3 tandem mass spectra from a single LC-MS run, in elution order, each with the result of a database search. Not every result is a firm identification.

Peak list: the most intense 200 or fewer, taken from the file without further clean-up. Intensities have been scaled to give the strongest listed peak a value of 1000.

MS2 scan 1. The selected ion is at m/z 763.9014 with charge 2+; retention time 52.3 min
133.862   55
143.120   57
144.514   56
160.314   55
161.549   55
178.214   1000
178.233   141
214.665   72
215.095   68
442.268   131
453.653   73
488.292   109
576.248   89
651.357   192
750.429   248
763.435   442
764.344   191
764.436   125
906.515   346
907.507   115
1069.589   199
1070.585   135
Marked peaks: y3 488.292, y4 651.357, y5 750.429, y7 906.515, y8 1069.589, a2 143.120, y8 isotope 1070.585
Candidate peptides:
1. IGEGTYGVVYK(+114.04)AR - probable
Chemical formula: C68H107N19O21
Error: -0.4 ppm
Matched intensity: 33%
Bond coverage: 5 of 12
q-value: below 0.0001

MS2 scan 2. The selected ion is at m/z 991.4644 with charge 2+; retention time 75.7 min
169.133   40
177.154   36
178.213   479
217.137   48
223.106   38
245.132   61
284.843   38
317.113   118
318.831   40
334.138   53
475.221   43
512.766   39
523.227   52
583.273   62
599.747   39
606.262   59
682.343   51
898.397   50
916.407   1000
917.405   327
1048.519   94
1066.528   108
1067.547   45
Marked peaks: y2 334.138, y8 916.407, b2 245.132, b4 523.227, b8 1066.528, y8-H2O 898.397, b8-H2O 1048.519, a2 217.137, int(PPGTTE) 583.273, y8 isotope 917.405
Candidate peptides:
1. IMYDLTSK(+114.04)PPGTTEWE - probable
Chemical formula: C88H132N20O30S
Error: +0.2 ppm
Matched intensity: 63%
Bond coverage: 4 of 15
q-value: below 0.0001

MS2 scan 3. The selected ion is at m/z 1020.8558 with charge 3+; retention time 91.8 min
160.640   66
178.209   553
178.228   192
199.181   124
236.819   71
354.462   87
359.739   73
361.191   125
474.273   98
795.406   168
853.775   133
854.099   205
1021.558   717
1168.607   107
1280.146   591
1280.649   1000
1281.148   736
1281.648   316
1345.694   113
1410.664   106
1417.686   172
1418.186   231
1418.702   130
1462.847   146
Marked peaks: y11 1462.847, y21++ 1280.146, y22++ 1345.694, y24++ 1417.686, a2 199.181, y21++ isotope 1280.649, y21++ 2nd isotope 1281.148, y21++ 3rd isotope 1281.648, y24++ isotope 1418.186
Candidate peptides:
1. LLGSMPENAQIDDDVFDKINK(+114.04)AMLIR - unlikely
2. LLGSMPENAQIDDDVFDK(+114.04)INKAMLIR - unlikely

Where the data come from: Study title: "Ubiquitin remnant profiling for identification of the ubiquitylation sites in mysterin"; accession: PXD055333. Sample organism: Homo sapiens. Conditions of this sample: strain: HEK293T; material: cells; genotype: mysterin wild type overexpression; extract: K-ε-GG ubiquitin remnant peptide enrichment. Protein digestion was performed with trypsin. The instrument in this experiment was Orbitrap Fusion Lumos; ions were fragmented by HCD.